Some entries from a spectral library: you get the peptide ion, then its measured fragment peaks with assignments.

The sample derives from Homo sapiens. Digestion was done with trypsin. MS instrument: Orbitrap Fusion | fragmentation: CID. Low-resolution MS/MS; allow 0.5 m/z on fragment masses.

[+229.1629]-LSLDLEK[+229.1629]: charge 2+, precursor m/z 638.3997
230.14 20
315.24 9 a1+
343.24 21 b1+
376.26 7 y1+
386.19 6
387.18 5
430.01 4
442.23 17
457.15 4
458.27 10 y6-H2O++
487.29 8 y2-H2O+
500.23 3
505.21 4 y2+
518.38 5
532.10 3
543.42 6 b3+
561.31 5
572.34 11
606.16 4
615.36 100
616.26 20
617.30 6
618.37 50 y3+
619.37 4 y3+ isotope
626.87 8
628.27 6
629.42 22 prec-H2O++
631.32 5
657.69 5
658.42 51 b4+
659.38 5 b4+ isotope
665.91 4
666.61 4
703.92 4
708.73 4
728.92 22
732.41 5
733.34 8 y4+
741.04 4
769.62 5
771.45 5 b5+
788.41 5
834.40 30
835.22 5
843.13 3
858.46 4
879.78 13
889.44 7
890.40 10
933.52 34 y6+
934.44 4 y6+ isotope
961.03 7
987.47 4
1046.67 12
1074.50 3
1101.59 5
1104.58 4
1106.39 4
1117.56 5
1118.70 17
1119.60 5
1120.60 19
1121.60 20
1204.25 4
P(correct): 85%
Lower-ranked matches: [+229.1629]-LDTVLEK[+229.1629] (10%)

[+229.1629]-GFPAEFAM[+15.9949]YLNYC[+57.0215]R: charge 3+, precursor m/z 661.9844
335.12 18 y2+
376.22 21
416.26 9 b2-H2O+
417.29 15
418.26 14
439.86 16
447.25 12
475.34 37 b7++
498.15 29 y3+
518.46 24 y7++
530.22 9
531.34 20 b3+
549.05 100 b8++
553.91 14 y8++
561.33 11
595.31 10
596.24 14
612.24 47 y4+
613.21 20 y4+ isotope
616.42 13
619.10 8
626.09 16
627.36 17 y9++
630.49 98 b9++
631.26 12
635.04 9
640.96 30
641.95 12
643.18 9
644.40 20
646.95 8
650.31 14
651.30 22
652.63 25
653.50 10
656.21 16 prec-H2O+++
681.40 11
687.05 49 b10++
687.89 12
708.26 8 y5-NH3+
709.34 7
716.33 10
725.31 28 y5+
726.38 16 y5+ isotope
727.29 8
731.24 30 b5+
732.40 15 b5+ isotope
733.99 25
768.52 16
769.60 28
776.99 8
805.16 26
825.64 54 b12++
826.35 13
878.38 8 b6+
879.30 8
888.44 13 y6+
889.49 13
905.67 14 b13++
949.45 10 b7+
1036.44 8
1096.46 12 b8+
1097.49 11
1121.60 28
P(correct): 99%

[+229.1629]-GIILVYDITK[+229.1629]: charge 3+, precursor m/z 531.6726
279.09 3
295.62 1
313.12 1
344.26 1
363.14 3 b5++
376.22 25 y1+
377.23 4 y1+ isotope
434.73 4 y5++
444.94 5 b6++
458.29 1
459.25 1
460.90 1
465.11 2
466.12 1
472.25 1
475.20 4 y6-H2O++
476.29 2
477.24 32 y2+
478.20 6 y2+ isotope
487.30 1
489.92 1
495.54 1
502.38 4 b7++
506.56 2
509.01 1
513.37 4 b3+
514.24 2 b3+ isotope
515.91 2
517.72 4
519.71 21
520.67 2
522.67 9
523.36 2
525.73 31 prec-H2O+++
527.06 2
544.68 2
557.68 2
558.94 100 b8++
559.98 3
587.21 3
588.26 2
588.92 2
590.35 6 y3+
591.31 1 y3+ isotope
600.25 2 b9-H2O++
603.81 1
609.44 78 b9++
610.46 2
618.93 1
626.30 5 b4+
630.90 2
664.12 1
687.38 1
705.32 5 y4+
719.73 1
725.49 12 b5+
726.38 5 b5+ isotope
798.66 2
868.49 2
888.49 2 b6+
949.40 1
1003.52 13 b7+
1004.45 5 b7+ isotope
1346.48 1
P(correct): 99%

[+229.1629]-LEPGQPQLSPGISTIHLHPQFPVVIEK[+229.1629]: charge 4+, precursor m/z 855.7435
408.16 3
426.20 7
472.22 9 b2+
490.45 7
505.27 3 y2+
546.85 12 b8++
590.43 8
611.51 3
618.33 6 y3+
643.50 11 y9++
717.37 5 y4+
747.97 46 y18+++
754.40 49 b5+
755.39 16 b5+ isotope
776.88 14 y19+++
814.62 4
815.58 4
816.43 3
823.79 3
834.28 4
836.62 11 b21+++
837.56 4
839.98 5
841.16 4
847.09 8
883.69 5
889.71 42 y22+++
890.83 6
893.50 6 y13++
896.02 3
899.18 3
900.18 3
901.90 7
909.99 5
913.49 4 y6+
934.90 12
943.95 5
944.88 4
954.17 3
972.63 6
979.47 6 b7+
984.01 4
987.68 15 y15++
988.47 5
1015.66 5
1043.77 3
1044.55 3
1068.27 11 b18++
1072.84 12 y17++
1092.59 6 b8+
1093.61 4 b8+ isotope
1121.34 100 y18++
1122.19 21
1164.82 37 y19++
1165.66 7
1179.64 14 b9+
1180.59 8
1181.62 5
1182.59 5
1221.33 13 y20++
1222.16 3
1223.21 3
1254.53 3
1285.70 3
P(correct): 99%